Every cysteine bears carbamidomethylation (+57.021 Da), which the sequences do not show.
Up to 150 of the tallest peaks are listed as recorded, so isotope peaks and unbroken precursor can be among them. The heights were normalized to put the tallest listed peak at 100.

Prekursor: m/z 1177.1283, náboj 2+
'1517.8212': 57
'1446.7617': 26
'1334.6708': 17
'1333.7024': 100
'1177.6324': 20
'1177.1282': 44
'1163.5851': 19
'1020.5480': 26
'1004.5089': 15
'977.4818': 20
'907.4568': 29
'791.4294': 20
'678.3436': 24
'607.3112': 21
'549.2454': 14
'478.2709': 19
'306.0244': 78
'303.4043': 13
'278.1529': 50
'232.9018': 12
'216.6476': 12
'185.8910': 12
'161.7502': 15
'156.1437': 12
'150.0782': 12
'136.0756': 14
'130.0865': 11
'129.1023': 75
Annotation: [(278.1529, "y2"), (478.2709, "y4"), (607.3112, "y5"), (678.3436, "y6"), (791.4294, "y7"), (977.4818, "y9"), (1163.5851, "y11"), (1333.7024, "y13"), (1446.7617, "y14"), (1517.8212, "y15"), (907.4568, "b8"), (1020.5480, "b9"), (129.1023, "y1-H2O"), (130.0865, "y1-NH3"), (1177.1282, "prec++"), (136.0756, "imm. Y"), (1177.6324, "prec++ isotope")]
Putative peptide: LKGYTSWAIGLSVADLAESIMK - high
PTMs: none | Molecular formula: C107H173N25O32S | Calculated monoisotopic mass: 2352.2399 Da | Mass error: +0.9 ppm | Backbone bonds with an ion: 10 of 21 | Protein match: L-lactate dehydrogenase A chain (LDHA, P00338) | Residues: 244-265 | Species: Homo sapiens | Neutral mass: 2352.242 Da | Order taken from the database: L1-W7, G10-L11, S12-V13, A14-D15, S19-I20, M21-K22

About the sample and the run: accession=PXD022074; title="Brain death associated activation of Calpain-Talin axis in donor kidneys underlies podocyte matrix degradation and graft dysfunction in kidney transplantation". Taxon: Homo sapiens. The sample: run type: fraction series; material: kidney cortex biopsy, pooled; fraction: gel slice 16. Proteins were digested with trypsin. MS instrument: Q Exactive HF.